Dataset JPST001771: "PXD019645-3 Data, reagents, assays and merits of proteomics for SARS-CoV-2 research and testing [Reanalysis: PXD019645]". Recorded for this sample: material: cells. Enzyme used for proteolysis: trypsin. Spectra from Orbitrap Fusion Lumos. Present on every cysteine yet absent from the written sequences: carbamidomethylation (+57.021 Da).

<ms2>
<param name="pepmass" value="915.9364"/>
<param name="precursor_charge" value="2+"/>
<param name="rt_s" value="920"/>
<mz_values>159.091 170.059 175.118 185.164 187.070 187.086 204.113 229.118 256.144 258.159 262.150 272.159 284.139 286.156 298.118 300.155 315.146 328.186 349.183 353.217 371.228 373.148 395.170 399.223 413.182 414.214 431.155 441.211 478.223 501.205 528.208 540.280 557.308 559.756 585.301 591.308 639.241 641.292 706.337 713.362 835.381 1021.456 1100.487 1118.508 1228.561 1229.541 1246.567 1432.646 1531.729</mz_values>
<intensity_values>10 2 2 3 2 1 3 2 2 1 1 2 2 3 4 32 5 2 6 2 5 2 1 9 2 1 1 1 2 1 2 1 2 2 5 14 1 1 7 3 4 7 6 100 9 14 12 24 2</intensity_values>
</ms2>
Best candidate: ADLVWQPWEDLESSR (99%)
Molecular formula: C82H119N21O27 | Precursor mass error: -0.1 ppm | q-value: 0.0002 | Measured neutral mass: 1829.858 Da
Interpreted peaks: 159.091 immonium W, 175.118 y1, 187.070 b2, 229.118 int DL, 256.144 int PW-CO, 258.159 int VW-CO, 262.150 y2, 272.159 a3, 284.139 int PW, 286.156 int VW, 300.155 b3, 315.146 int WQ, 328.186 int DLV, 349.183 y3, 371.228 a4, 395.170 int PWE-H2O, 399.223 b4, 413.182 int PWE, 414.214 int VWQ, 431.155 int WED, 478.223 y4, 528.208 int PWED, 557.308 a5, 559.756 y9²⁺, 585.301 b5, 591.308 y5, 641.292 int PWEDL, 706.337 y6, 713.362 b6, 835.381 y7, 1021.456 y8, 1100.487 y9-H2O, 1118.508 y9, 1228.561 y10-H2O, 1229.541 y10-NH3, 1246.567 y10, 1432.646 y11, 1531.729 y12